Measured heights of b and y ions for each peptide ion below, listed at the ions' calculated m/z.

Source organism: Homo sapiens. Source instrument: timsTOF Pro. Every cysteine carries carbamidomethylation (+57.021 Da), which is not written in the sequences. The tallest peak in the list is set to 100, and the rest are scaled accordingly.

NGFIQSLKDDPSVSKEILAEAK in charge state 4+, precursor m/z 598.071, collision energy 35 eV
mz 218.150 intens 34 <y2>
mz 319.140 intens 35 <b3>
mz 347.193 intens 15 <y3>
mz 387.224 intens 18 <y7(2+)>
mz 418.230 intens 35 <y4>
mz 432.224 intens 23 <b4>
mz 451.271 intens 38 <y8(2+)>
mz 494.787 intens 42 <y9(2+)>
mz 531.314 intens 78 <y5>
mz 544.322 intens 22 <y10(2+)>
mz 559.777 intens 18 <b10(2+)>
mz 560.283 intens 21 <b5>
mz 587.838 intens 21 <y11(2+)>
mz 636.364 intens 83 <y12(2+)>
mz 644.398 intens 20 <y6>
mz 647.315 intens 16 <b6>
mz 693.877 intens 34 <y13(2+)>
mz 751.391 intens 23 <y14(2+)>
mz 773.440 intens 100 <y7>
mz 808.918 intens 21 <b15(2+)>
mz 815.438 intens 21 <y15(2+)>
mz 871.980 intens 19 <y16(2+)>
mz 888.494 intens 24 <b8>
mz 901.535 intens 53 <y8>
mz 915.496 intens 18 <y17(2+)>
mz 979.526 intens 18 <y18(2+)>
mz 986.523 intens 19 <b18(2+)>
mz 988.567 intens 24 <y9>
mz 1036.068 intens 15 <y19(2+)>
mz 1087.636 intens 13 <y10>
mz 1109.602 intens 2 <y20(2+)>
mz 1174.668 intens 14 <y11>
mz 1271.721 intens 10 <y12>

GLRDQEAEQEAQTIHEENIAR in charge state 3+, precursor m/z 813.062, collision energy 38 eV
mz 434.717 intens 55 <y7(2+)>
mz 473.283 intens 62 <y4>
mz 491.259 intens 65 <y8(2+)>
mz 514.244 intens 100 <b9(2+)>
mz 541.783 intens 94 <y9(2+)>
mz 578.765 intens 61 <b10(2+)>
mz 602.326 intens 17 <y5>
mz 699.342 intens 83 <b6>
mz 728.837 intens 23 <b13(2+)>
mz 731.368 intens 7 <y6>
mz 868.427 intens 34 <y7>
mz 899.422 intens 44 <b8>
mz 918.430 intens 51 <b16(2+)>
mz 981.511 intens 42 <y8>
mz 1027.480 intens 46 <b9>
mz 1039.972 intens 27 <b18(2+)>
mz 1132.033 intens 50 <b20(2+)>
mz 1210.617 intens 34 <y10>
mz 1227.560 intens 18 <b11>

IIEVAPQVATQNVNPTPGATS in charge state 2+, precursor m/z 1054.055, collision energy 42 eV
mz 356.218 intens 68 <b3>
mz 432.209 intens 100 <y5>
mz 455.286 intens 72 <b4>
mz 526.324 intens 52 <b5>
mz 533.257 intens 53 <y6>
mz 630.309 intens 58 <y7>
mz 744.352 intens 14 <y8>
mz 751.435 intens 20 <b7>
mz 843.421 intens 12 <y9>
mz 850.503 intens 27 <b8>
mz 921.540 intens 37 <b9>
mz 957.464 intens 19 <y10>
mz 1022.588 intens 16 <b10>
mz 1085.522 intens 16 <y11>
mz 1186.570 intens 19 <y12>
mz 1257.607 intens 6 <y13>
mz 1363.758 intens 11 <b13>
mz 1477.801 intens 16 <b14>
mz 1581.787 intens 26 <y16>
mz 1652.824 intens 20 <y17>

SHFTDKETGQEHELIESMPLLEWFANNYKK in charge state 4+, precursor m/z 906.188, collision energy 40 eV
mz 535.775 intens 72 <y8(2+)>
mz 588.241 intens 51 <b5>
mz 600.296 intens 38 <y9(2+)>
mz 656.838 intens 70 <y10(2+)>
mz 666.357 intens 100 <y5>
mz 716.336 intens 8 <b6>
mz 737.394 intens 63 <y6>
mz 761.906 intens 62 <y12(2+)>
mz 763.829 intens 94 <b13(2+)>
mz 876.913 intens 10 <b15(2+)>
mz 884.462 intens 51 <y7>
mz 941.434 intens 47 <b16(2+)>
mz 984.950 intens 67 <b17(2+)>
mz 992.006 intens 41 <y16(2+)>
mz 1050.471 intens 56 <b18(2+)>
mz 1155.539 intens 100 <b20(2+)>
mz 1199.584 intens 15 <y9>
mz 1312.668 intens 25 <y10>

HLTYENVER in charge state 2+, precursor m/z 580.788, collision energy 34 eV
mz 251.150 intens 100 <b2>
mz 515.261 intens 32 <b4>
mz 517.273 intens 54 <y4>
mz 646.315 intens 67 <y5>
mz 809.379 intens 42 <y6>
mz 910.427 intens 88 <y7>
mz 1023.511 intens 36 <y8>

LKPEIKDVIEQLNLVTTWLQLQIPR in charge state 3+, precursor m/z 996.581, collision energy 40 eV
mz 242.186 intens 86 <b2>
mz 272.172 intens 66 <y2>
mz 385.256 intens 68 <y3>
mz 513.314 intens 87 <y4>
mz 581.366 intens 44 <b5>
mz 626.398 intens 85 <y5>
mz 647.374 intens 85 <b11(2+)>
mz 703.916 intens 62 <b12(2+)>
mz 709.461 intens 46 <b6>
mz 734.438 intens 81 <y12(2+)>
mz 754.457 intens 79 <y6>
mz 760.938 intens 77 <b13(2+)>
mz 817.480 intens 67 <b14(2+)>
mz 867.014 intens 100 <b15(2+)>
mz 867.541 intens 61 <y7>
mz 917.538 intens 82 <b16(2+)>
mz 923.556 intens 62 <b8>
mz 1036.640 intens 44 <b9>
mz 1053.620 intens 62 <y8>
mz 1061.101 intens 67 <b18(2+)>
mz 1117.643 intens 79 <b19(2+)>
mz 1154.668 intens 45 <y9>
mz 1165.683 intens 9 <b10>
mz 1181.673 intens 51 <b20(2+)>
mz 1238.215 intens 75 <b21(2+)>
mz 1255.716 intens 49 <y10>
mz 1302.244 intens 86 <b22(2+)>
mz 1354.784 intens 32 <y11>
mz 1358.786 intens 56 <b23(2+)>
mz 1581.911 intens 59 <y13>

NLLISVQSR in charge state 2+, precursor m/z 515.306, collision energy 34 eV
mz 341.218 intens 23 <b3>
mz 489.278 intens 62 <y4>
mz 576.310 intens 48 <y5>
mz 689.394 intens 43 <y6>
mz 768.461 intens 39 <b7>
mz 802.478 intens 100 <y7>

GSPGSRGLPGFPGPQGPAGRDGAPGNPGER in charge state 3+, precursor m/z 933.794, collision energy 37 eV
mz 507.262 intens 33 <b11(2+)>
mz 627.303 intens 100 <y13(2+)>
mz 629.300 intens 43 <y6>
mz 725.365 intens 31 <b16(2+)>
mz 773.892 intens 57 <b17(2+)>
mz 809.410 intens 42 <b18(2+)>
mz 973.485 intens 31 <b21(2+)>
mz 1253.598 intens 26 <y13>
mz 1449.723 intens 12 <b16>
mz 1546.776 intens 18 <b17>